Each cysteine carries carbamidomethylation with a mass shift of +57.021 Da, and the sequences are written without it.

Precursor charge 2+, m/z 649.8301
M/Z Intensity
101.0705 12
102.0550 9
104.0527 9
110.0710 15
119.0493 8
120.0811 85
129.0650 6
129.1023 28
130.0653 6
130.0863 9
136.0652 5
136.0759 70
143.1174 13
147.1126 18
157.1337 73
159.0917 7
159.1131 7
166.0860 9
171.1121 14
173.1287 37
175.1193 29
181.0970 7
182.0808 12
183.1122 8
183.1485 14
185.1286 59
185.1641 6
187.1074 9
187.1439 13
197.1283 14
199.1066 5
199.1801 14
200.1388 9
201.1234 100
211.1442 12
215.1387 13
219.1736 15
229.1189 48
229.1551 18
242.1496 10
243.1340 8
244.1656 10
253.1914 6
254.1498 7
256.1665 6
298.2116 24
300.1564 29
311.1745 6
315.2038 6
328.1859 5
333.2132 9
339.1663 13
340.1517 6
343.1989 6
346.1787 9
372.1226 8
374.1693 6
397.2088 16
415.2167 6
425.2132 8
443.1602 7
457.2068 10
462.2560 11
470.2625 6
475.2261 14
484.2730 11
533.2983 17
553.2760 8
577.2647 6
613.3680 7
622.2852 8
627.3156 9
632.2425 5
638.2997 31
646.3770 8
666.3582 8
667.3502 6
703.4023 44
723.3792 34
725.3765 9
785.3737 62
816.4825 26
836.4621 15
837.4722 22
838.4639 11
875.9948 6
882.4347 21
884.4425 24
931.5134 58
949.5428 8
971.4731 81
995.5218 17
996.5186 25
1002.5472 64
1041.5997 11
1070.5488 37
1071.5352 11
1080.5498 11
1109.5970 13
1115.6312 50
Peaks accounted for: 175.1193 [y1+] | 638.2997 [y4+] | 785.3737 [y5+] | 884.4425 [y6+] | 971.4731 [y7+] | 1070.5488 [y8+] | 229.1189 [b2+] | 328.1859 [b3+] | 415.2167 [b4+] | 397.2088 [b4-H2O+] | 201.1234 [a2+] | 120.0811 [immonium F] | 136.0759 [immonium Y] | 159.0917 [immonium W]
Best candidate: DIVSVFYNWR (99%)
Calculated mass: 1297.6455 Da | Precursor error: +0.1 ppm | Bonds covered: 6 of 9 | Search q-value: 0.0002 | Source protein: Lipopolysaccharide/O-antigen transport protein (VC_0246, Q9KVA3) | Location: 11-20 | Taxon: Vibrio cholerae | Precursor neutral mass: 1297.646 Da
Likely interfering peptide: AILADLGIAESVK (2+, m/z 650.38): 147.1126 [y1+] | 185.1286 [b2+] | 298.2116 [b3+] | 333.2132 [y3+] | 462.2560 [y4+] | 646.3770 [y6+] | 703.4023 [y7+] | 816.4825 [y8+] | 931.5134 [y9+] | 1002.5472 [y10+] | 1115.6312 [y11+]

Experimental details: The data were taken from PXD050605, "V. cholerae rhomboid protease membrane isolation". Taxonomy: Vibrio cholerae O1 biovar El Tor str. N16961. Recorded for this sample: strain: N16961; material: membrane fraction; fraction: gel band 10. The digestion used trypsin. Mass spectrometer used: Orbitrap Fusion Lumos.